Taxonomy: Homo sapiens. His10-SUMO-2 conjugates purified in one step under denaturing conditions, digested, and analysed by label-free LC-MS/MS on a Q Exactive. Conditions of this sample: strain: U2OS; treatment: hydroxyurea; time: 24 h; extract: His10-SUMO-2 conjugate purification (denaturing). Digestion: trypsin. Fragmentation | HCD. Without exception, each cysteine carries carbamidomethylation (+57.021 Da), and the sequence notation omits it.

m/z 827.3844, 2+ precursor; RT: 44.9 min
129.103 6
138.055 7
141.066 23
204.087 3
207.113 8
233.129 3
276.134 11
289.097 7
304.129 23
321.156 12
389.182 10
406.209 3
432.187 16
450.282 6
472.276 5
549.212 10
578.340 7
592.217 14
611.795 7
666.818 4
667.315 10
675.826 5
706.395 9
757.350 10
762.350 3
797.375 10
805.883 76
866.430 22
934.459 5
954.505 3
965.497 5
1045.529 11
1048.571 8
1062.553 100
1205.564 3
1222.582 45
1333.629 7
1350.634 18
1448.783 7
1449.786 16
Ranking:
1. [+43.0058]-PYQCPVCQQRFK 99%
Modified residues: carbamylation on the N-terminus
Calculated monoisotopic mass: 1652.7552 Da
Error: -0.6 ppm
Bond coverage: 9 of 11
Source protein: Myc-associated zinc finger protein (MAZ, P56270)
Protein positions: 306-317
Observed mass: 1652.754 Da
Fragment ions:
129.103 6 y1-H2O
138.055 7 ?
141.066 23 b1
204.087 3 ?
207.113 8 ?
233.129 3 ?
276.134 11 a2
289.097 7 int. QC
304.129 23 b2
321.156 12 ?
389.182 10 ?
406.209 3 ?
432.187 16 b3
450.282 6 y3
472.276 5 ?
549.212 10 int. YQCP
578.340 7 y4
592.217 14 b4
611.795 7 y9^2
666.818 4 ?
667.315 10 y10-NH3^2
675.826 5 y10^2
706.395 9 y5
757.350 10 y11^2
762.350 3 ?
797.375 10 ?
805.883 76 ?
866.430 22 y6
934.459 5 ?
954.505 3 ?
965.497 5 y7
1045.529 11 y8-NH3
1048.571 8 ?
1062.553 100 y8
1205.564 3 y9-NH3
1222.582 45 y9
1333.629 7 ?
1350.634 18 y10
1448.783 7 ?
1449.786 16 ?